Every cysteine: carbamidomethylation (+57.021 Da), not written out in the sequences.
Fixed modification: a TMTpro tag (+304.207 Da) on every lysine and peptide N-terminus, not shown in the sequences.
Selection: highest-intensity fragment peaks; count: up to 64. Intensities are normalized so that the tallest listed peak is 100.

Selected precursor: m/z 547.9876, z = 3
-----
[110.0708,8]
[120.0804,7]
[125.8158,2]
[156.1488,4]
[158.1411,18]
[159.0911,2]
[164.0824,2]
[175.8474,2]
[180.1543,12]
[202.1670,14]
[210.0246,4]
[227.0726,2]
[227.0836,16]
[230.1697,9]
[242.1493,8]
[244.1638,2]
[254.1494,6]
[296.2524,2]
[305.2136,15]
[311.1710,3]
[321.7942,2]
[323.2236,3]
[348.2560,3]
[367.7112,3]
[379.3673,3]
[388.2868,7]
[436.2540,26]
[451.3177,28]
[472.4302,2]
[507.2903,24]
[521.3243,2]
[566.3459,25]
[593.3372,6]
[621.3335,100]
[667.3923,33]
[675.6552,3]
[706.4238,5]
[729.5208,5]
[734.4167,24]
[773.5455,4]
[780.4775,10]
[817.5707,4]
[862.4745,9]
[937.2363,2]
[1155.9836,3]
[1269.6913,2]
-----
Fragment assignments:
ion	m/z
y(1)	451.3177
y(2)	566.3459
y(3)	667.3923
y(4)	780.4775
b(1)	436.2540
b(2)	507.2903
b(3)	621.3335
b(4)	734.4167
b(5)	862.4745
a(3)	593.3372
a(4)	706.4238
internal-LQ	242.1493
tag ion	305.2136
Shortlist:
1) MANLQLTDK, 99%
Mods: only the fixed ones; Formula: C59[13C]14H126N14[15N]4O21S; Theoretical neutral mass: 1640.9417 Da; Mass error: -0.4 ppm; Share of listed intensity explained: 66%; Cleavages seen: 8 of 8; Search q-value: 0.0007; Residues the ladder does not order: none

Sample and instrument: Enzyme used for proteolysis: trypsin. Spectra were acquired on Orbitrap Exploris 480. Fragment m/z values are singly charged equivalents where a charge could be assigned, and as recorded otherwise.